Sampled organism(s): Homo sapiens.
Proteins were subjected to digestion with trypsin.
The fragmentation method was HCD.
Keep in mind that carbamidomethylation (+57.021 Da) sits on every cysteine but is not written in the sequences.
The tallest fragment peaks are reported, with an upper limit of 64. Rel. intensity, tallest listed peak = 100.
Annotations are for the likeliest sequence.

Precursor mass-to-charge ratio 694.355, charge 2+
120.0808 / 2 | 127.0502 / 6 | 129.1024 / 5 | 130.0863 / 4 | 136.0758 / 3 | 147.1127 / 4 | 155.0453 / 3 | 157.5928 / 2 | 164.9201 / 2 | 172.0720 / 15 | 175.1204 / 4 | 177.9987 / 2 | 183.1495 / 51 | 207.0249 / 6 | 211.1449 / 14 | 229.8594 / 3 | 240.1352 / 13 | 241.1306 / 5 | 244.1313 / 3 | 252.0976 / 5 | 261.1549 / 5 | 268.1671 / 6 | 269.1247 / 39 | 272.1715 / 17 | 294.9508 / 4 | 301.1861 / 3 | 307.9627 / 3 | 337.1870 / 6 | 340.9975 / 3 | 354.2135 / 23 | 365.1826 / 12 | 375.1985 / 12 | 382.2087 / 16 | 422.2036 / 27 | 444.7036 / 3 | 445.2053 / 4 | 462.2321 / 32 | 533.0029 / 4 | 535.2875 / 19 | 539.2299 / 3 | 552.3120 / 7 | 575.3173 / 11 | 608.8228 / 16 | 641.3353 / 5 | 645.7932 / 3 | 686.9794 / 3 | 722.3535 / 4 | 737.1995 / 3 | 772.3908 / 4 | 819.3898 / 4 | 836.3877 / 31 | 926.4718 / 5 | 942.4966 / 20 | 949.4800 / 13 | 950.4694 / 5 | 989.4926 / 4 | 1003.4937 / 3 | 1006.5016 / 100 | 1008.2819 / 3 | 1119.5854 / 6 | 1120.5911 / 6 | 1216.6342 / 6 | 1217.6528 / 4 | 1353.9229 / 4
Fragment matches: 1006.5016: y9, 183.1495: int. PI-28, 269.1247: b3, 462.2321: y4, 836.3877: y7, 422.2036: b5-17, 354.2135: a4, 942.4966: y9-64, 535.2875: b6-17, 382.2087: b4, 608.8228: y11^2+, 172.0720: b2, 211.1449: int. PI, 949.4800: y8, 375.1985: y3, 365.1826: b4-17, 575.3173: y5, 552.3120: b6, 1216.6342: y11, 268.1671: int. PIG, 1120.5911: y10 13C, 1119.5854: y10, 129.1024: y1-18, 241.1306: a3, 252.0976: b3-17, 261.1549: y2, 926.4718: b9, 772.3908: y7-64, 722.3535: y6, 147.1127: y1, 445.2053: y4-17, 130.0863: y1-17, 155.0453: b2-17, 244.1313: y2-17
Peptide matches:
1. GNPIGLNM[+15.9949]LSNNK	0.99
Modified residues: oxidation on M8
Calculated monoisotopic mass: 1386.6925 Da
Backbone bonds with an ion: 11 of 12
Protein match: Sentrin-specific protease 6 (SENP6, Q9GZR1)
Location: 103-115
Protein's organism: Homo sapiens
Observed mass: 1386.695 Da